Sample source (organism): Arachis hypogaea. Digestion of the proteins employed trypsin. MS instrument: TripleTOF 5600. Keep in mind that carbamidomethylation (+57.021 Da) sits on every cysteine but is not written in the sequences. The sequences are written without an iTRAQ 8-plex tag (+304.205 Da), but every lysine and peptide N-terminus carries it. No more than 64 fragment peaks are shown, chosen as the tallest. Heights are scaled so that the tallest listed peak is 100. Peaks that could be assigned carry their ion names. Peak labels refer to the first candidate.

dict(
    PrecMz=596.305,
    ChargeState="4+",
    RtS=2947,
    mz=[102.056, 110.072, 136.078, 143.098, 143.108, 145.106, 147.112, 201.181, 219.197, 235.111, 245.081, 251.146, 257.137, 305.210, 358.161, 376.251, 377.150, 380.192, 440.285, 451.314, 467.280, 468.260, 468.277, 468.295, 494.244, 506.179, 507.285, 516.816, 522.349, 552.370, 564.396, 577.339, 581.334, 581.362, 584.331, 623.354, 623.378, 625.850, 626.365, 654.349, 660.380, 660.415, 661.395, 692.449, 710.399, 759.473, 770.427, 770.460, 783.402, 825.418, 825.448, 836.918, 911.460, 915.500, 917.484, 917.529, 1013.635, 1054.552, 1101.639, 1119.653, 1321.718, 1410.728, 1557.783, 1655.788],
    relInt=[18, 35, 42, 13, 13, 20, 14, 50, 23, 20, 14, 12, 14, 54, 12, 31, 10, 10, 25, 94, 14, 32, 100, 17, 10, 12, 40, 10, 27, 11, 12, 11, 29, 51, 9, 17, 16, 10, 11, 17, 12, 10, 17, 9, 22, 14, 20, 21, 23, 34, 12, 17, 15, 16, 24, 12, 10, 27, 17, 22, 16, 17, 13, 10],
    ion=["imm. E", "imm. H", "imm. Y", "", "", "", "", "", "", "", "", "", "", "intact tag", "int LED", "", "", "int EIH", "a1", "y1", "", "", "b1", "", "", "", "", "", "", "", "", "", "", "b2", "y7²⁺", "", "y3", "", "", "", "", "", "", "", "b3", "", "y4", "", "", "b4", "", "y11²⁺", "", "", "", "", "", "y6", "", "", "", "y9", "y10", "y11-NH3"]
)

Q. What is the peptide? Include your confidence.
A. YLEDFNEIHFFGDK (almost certain)

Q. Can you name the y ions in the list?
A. y1, y3, y4, y6, y7, y9, y10 and y11.

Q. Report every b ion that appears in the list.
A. b1, b2, b3 and b4.

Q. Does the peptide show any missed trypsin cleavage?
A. No missed cleavages.

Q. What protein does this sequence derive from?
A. Phosphomannomutase (Ahy_B03g066808, A0A445A4X4), residues 260 to 273 (not unique: other genes encoding it, 3).